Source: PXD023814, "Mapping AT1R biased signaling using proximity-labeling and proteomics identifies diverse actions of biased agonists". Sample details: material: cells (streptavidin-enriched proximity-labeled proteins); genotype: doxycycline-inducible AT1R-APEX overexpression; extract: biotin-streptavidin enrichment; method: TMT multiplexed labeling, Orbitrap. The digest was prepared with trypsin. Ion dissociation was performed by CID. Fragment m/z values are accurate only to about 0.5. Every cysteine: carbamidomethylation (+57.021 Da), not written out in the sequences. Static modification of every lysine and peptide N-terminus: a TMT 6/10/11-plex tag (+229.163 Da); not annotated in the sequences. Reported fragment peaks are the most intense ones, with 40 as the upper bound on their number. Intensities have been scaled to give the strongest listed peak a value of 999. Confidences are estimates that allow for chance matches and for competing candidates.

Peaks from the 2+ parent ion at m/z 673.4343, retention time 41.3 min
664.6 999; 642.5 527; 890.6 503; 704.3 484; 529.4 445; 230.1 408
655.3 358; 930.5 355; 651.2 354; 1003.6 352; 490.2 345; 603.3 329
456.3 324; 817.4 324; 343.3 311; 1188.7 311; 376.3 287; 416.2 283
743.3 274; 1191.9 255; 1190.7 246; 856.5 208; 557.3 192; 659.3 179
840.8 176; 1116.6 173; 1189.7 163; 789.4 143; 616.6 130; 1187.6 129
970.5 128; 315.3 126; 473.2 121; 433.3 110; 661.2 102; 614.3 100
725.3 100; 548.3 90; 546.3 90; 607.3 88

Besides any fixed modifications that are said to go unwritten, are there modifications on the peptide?
The answer is no.

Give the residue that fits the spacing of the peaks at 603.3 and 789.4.
Peak-to-peak difference 186.1; matches tryptophan (W), residue mass 186.1.

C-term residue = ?
Lysine, written K.

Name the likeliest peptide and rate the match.
LITWLNK
P(correct): 0.90

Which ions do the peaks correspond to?
315.3 = a1, 343.3 = b1, 376.3 = y1, 456.3 = b2, 473.2 = y2-NH3, 490.2 = y2, 529.4 = a3, 557.3 = b3, 603.3 = y3, 664.6 = p-H2O++, 725.3 = b4-H2O, 743.3 = b4, 789.4 = y4, 856.5 = b5, 890.6 = y5, 970.5 = b6, 1003.6 = y6